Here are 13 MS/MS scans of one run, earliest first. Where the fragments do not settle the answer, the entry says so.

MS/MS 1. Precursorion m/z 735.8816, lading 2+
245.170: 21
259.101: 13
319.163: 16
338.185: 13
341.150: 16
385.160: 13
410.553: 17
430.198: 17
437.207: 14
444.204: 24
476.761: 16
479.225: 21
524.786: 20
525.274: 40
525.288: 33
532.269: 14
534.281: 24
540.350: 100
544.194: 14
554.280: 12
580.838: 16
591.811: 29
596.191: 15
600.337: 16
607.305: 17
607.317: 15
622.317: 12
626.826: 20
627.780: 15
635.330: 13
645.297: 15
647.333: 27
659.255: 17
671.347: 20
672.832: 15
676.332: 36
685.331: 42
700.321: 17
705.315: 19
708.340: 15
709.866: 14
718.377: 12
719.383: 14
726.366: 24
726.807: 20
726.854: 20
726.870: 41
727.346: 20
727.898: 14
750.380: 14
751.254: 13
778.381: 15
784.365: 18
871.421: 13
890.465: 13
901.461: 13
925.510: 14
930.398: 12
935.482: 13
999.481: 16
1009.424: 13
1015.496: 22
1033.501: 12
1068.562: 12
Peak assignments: no assignments
What it could be: unknown

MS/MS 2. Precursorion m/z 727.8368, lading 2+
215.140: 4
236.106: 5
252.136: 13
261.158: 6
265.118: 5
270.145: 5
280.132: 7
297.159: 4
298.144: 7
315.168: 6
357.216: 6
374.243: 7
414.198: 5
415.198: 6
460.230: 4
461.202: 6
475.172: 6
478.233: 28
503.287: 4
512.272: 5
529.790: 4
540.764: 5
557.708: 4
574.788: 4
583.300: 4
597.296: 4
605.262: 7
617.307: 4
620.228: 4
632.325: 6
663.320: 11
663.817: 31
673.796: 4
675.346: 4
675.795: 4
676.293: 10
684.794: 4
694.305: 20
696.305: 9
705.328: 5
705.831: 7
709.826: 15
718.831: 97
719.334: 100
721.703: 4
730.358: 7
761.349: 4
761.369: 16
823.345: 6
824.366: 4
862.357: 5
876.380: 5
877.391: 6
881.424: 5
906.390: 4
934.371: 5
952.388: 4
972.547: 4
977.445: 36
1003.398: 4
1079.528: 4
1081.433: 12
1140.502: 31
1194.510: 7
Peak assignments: 261.158: y2, 265.118: int(YT), 297.159: b2-H2O, 298.144: b2-NH3, 315.168: b2, 357.216: y3-NH3, 374.243: y3, 461.202: b3-NH3, 478.233: b3, 503.287: y4, 632.325: y5, 663.320: y10^2+, 676.293: b5-H2O, 694.305: b5, 718.831: parent-H2O^2+, 719.334: parent-NH3^2+, 761.369: y6, 823.345: b6, 876.380: y7, 934.371: b7-H2O, 952.388: b7, 977.445: y8, 1081.433: b8, 1140.502: y9, 1194.510: b9
What it could be: {"EK(+57.02)YTDEEELNK": "75%", "something unlisted": "25%"}

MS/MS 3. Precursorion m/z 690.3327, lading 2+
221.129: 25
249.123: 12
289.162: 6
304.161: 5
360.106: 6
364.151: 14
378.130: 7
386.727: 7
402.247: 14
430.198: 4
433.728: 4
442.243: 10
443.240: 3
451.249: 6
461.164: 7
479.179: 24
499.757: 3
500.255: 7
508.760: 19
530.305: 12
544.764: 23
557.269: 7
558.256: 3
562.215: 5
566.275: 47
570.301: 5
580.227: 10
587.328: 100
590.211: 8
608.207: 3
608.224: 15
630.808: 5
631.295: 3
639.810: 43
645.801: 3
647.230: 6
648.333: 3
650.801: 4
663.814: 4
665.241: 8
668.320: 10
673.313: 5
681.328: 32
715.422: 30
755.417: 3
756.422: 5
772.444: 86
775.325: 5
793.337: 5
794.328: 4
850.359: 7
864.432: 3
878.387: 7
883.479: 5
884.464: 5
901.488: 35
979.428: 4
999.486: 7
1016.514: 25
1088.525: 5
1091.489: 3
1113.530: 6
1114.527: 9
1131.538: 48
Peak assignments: no assignments
What it could be: unknown

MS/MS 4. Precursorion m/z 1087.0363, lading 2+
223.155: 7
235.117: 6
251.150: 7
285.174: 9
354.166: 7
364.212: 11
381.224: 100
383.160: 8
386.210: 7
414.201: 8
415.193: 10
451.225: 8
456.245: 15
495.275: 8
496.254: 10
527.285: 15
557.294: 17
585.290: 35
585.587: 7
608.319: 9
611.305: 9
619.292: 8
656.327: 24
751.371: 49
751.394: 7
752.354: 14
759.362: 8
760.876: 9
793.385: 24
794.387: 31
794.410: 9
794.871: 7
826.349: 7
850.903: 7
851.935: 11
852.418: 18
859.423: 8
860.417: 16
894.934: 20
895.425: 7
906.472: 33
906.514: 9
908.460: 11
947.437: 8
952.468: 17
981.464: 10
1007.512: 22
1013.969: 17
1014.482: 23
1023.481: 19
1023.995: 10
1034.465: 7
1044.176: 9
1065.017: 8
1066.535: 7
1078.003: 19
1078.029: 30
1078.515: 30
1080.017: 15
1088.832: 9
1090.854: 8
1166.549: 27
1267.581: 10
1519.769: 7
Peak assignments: no assignments
What it could be: unassigned

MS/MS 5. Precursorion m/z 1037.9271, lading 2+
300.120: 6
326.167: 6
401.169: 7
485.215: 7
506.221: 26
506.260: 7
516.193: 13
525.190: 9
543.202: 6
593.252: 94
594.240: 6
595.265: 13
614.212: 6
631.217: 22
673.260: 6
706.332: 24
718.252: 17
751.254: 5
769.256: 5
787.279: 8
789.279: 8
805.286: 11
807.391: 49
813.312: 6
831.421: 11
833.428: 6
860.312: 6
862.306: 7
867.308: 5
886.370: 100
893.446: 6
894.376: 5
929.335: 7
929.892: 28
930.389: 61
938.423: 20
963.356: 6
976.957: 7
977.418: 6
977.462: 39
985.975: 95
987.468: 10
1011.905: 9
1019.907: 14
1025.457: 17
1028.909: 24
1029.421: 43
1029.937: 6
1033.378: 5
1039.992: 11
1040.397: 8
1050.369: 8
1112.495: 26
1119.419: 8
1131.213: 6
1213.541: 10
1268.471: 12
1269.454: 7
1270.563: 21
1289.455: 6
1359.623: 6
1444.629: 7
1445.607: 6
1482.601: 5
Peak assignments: no assignments
What it could be: no peptide assigned

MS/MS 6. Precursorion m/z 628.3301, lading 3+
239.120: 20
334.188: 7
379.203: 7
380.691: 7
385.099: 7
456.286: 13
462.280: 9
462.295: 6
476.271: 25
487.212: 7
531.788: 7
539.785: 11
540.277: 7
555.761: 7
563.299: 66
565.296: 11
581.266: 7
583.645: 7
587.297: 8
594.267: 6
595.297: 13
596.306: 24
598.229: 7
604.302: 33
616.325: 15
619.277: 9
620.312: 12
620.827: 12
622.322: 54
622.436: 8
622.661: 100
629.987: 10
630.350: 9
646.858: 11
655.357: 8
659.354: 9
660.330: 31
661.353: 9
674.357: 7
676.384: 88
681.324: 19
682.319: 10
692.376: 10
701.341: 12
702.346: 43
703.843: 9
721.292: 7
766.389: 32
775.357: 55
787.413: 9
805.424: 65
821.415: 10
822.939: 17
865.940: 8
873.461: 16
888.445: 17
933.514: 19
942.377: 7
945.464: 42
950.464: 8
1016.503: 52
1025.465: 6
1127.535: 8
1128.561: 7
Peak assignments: 334.188: b3-H2O, 462.280: b4-H2O, 531.788: y9^2+, 539.785: b9^2+, 563.299: y5, 587.297: y10-H2O^2+, 595.297: b10-H2O^2+, 596.306: y10^2+, 604.302: b10^2+, 622.322: parent-H2O^3+, 622.661: parent-NH3^3+, 659.354: y6-NH3, 674.357: b6-H2O, 676.384: y6, 692.376: b6, 702.346: y12^2+, 766.389: y13^2+, 787.413: y7-H2O, 805.424: y7, 821.415: b7, 822.939: y14^2+, 873.461: y15^2+, 933.514: y8, 950.464: b8
What it could be: {"HTLKPDEEKELGAM(+15.99)VR(+14.02)": "85%", "something unlisted": "15%"}
Mods: oxidation on M14 and methylation on R16; Share of listed intensity explained: 55%; Backbone bonds with an ion: 10 of 15

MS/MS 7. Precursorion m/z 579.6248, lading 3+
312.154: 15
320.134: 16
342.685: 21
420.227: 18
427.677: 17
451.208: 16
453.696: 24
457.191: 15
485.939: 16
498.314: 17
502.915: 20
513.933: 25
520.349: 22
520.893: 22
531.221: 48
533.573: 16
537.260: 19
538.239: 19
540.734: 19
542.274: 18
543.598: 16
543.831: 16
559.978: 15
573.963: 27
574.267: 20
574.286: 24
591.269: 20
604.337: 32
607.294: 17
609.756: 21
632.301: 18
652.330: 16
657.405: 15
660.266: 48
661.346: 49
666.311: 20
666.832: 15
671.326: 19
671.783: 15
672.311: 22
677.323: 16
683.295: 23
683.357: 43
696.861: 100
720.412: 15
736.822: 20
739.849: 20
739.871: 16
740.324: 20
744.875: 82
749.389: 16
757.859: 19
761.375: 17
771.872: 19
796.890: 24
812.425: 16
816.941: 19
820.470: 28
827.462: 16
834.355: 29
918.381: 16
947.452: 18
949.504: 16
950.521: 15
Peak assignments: 513.933: y12^3+, 520.349: y4, 531.221: b5, 540.734: b9^2+, 652.330: y10-H2O^2+, 657.405: y5, 660.266: b6, 661.346: y10^2+, 696.861: y11^2+, 761.375: y12-H2O^2+, 820.470: y6, 949.504: y7
What it could be: {"QS(-18.01)FADEKEYHFLLK": "85%", "something unlisted": "15%"}
Mods: dehydration on S2; Share of listed intensity explained: 27%; Backbone bonds with an ion: 9 of 13

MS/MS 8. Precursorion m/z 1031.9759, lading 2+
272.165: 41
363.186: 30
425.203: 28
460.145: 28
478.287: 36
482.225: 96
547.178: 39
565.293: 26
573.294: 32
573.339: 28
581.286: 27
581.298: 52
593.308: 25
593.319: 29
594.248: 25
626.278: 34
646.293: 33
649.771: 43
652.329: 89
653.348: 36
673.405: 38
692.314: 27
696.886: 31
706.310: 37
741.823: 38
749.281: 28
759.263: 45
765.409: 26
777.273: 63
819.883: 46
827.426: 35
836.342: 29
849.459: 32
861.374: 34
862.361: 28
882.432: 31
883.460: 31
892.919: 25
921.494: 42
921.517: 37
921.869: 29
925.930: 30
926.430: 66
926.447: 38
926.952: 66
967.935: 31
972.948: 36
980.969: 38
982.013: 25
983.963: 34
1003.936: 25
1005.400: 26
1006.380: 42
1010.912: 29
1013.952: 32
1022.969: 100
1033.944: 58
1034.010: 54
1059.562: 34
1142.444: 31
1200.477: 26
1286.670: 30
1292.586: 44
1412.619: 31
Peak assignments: 425.203: y3, 460.145: b4, 482.225: y4, 547.178: b5, 581.298: y5, 649.771: b12^2+, 652.329: y6, 706.310: b13^2+, 741.823: b14^2+, 749.281: a7, 759.263: b7-H2O, 765.409: y7, 777.273: b7, 819.883: b16^2+, 921.494: y9, 925.930: y17^2+, 926.430: y17^2+ iso1, 1005.400: b9, 1022.969: parent-H2O^2+, 1142.444: b10, 1286.670: y12
What it could be: {"PDC(+57.02)SSTELDHGVLAVGYDK": "99%"}
Mods: carbamidomethylation on C3; Share of listed intensity explained: 40%; Backbone bonds with an ion: 11 of 18

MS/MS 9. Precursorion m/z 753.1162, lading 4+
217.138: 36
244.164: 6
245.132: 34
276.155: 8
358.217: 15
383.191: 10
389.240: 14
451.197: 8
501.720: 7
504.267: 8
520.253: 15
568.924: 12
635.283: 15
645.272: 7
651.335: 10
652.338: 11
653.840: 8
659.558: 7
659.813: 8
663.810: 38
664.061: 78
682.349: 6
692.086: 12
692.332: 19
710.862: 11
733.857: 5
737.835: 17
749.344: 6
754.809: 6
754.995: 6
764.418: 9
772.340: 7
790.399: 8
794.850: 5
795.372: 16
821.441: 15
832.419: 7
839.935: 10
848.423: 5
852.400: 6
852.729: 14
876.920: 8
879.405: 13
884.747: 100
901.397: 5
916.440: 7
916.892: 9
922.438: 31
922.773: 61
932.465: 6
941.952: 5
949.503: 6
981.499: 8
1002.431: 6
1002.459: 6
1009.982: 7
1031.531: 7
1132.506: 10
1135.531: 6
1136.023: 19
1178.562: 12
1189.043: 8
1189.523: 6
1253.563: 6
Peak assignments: no assignments
What it could be: no peptide assigned

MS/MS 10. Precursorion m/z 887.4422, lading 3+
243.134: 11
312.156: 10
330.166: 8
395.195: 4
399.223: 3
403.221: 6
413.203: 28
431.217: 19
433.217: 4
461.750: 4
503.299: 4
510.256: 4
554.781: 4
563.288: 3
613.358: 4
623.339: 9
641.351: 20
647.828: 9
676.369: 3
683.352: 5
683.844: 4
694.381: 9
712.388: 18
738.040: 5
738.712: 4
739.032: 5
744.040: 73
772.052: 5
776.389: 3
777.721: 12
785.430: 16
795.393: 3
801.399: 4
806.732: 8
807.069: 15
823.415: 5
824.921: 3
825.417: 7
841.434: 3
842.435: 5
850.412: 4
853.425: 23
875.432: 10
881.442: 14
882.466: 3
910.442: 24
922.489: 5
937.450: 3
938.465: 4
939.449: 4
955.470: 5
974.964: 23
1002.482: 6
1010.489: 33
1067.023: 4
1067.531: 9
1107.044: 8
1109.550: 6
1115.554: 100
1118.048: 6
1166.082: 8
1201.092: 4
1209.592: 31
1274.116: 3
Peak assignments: 243.134: b2, 312.156: b3-H2O, 330.166: b3, 461.750: y8^2+, 503.299: y4, 554.781: y10^2+, 647.828: y12^2+, 777.721: y22^3+, 785.430: y7, 806.732: y23^3+, 807.069: y23^3+ iso1, 875.432: y16^2+, 881.442: parent-H2O^3+, 922.489: y8, 938.465: b18^2+, 1166.082: y22^2+, 1201.092: y23-NH3^2+, 1209.592: y23^2+, 1274.116: y24^2+
What it could be: {"IESAPVAQDGP(+15.99)WVSVGEHPNAITNR": "15%", "IESAPVAQDGPW(+15.99)VSVGEHPNAITNR": "15%", "IESAP(+15.99)VAQDGPWVSVGEHPNAITNR": "5%", "something unlisted": "65%"}

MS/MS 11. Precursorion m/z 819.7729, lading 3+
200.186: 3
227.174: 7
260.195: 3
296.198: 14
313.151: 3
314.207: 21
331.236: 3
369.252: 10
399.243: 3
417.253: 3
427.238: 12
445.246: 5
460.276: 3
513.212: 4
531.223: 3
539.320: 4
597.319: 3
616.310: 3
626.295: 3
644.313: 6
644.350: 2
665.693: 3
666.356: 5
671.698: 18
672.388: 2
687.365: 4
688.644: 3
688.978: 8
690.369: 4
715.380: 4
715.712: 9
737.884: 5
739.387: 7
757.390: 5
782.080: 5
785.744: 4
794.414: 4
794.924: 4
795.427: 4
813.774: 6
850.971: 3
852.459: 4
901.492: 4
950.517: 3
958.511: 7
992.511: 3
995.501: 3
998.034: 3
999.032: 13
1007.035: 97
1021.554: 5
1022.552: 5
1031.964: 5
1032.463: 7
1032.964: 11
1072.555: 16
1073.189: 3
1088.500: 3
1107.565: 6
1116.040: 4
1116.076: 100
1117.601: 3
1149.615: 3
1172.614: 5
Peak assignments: no assignments
What it could be: no confident match

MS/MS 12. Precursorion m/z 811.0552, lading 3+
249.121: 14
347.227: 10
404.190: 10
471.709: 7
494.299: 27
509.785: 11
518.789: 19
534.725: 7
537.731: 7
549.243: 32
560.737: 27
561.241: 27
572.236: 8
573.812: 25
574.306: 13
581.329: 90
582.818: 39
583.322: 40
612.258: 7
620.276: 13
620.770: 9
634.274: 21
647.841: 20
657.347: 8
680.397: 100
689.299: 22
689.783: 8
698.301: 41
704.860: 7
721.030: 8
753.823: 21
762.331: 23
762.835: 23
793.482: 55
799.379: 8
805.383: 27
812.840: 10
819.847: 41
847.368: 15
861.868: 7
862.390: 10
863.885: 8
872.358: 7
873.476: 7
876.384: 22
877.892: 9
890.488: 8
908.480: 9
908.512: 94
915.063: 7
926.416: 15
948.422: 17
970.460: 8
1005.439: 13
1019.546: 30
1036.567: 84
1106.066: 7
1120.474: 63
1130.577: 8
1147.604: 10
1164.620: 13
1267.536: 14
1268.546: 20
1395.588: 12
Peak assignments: no assignments
What it could be: not identified

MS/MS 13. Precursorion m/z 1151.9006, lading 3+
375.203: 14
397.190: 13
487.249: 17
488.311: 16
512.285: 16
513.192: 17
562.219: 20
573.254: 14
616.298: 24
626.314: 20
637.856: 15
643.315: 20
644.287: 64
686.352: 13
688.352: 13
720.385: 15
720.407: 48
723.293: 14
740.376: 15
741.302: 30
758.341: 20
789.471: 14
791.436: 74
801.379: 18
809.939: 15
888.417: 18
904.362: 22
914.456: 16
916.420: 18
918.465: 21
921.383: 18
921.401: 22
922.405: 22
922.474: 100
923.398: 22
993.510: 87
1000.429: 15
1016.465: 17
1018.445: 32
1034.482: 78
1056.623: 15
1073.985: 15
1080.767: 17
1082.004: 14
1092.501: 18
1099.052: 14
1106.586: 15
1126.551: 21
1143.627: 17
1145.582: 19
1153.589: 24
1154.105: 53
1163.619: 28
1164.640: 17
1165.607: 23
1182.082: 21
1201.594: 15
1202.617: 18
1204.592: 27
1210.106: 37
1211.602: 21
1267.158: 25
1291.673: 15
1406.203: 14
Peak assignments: 488.311: y4, 513.192: b5-H2O, 616.298: a6, 644.287: b6, 720.407: y6, 741.302: b7-NH3, 758.341: b7, 791.436: y7, 904.362: b8-NH3, 921.401: b8, 922.405: b8 iso1, 922.474: y8, 993.510: y9, 1016.465: b9-H2O, 1034.482: b9, 1106.586: y10, 1145.582: parent-H2O^3+, 1163.619: y11, 1201.594: y24-NH3^2+, 1204.592: b11, 1210.106: y24^2+, 1291.673: y13
What it could be: {"AEESNLNYIGLDGEIGC(+57.02)LVNGAGLAMATMDIIK picked at isotope +1": "50%", "AEESNLNYIGLDGEIGC(+57.02)LVN(+0.98)GAGLAMATMDIIK": "40%", "something unlisted": "10%"}

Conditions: Sample source (organism): Adineta vaga. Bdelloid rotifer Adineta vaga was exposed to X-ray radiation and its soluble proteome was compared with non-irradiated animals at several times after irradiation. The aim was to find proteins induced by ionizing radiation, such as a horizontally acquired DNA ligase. The sample: material: whole animal soluble protein extract. The proteins had been digested by trypsin. Note that the instrument was timsTOF Pro.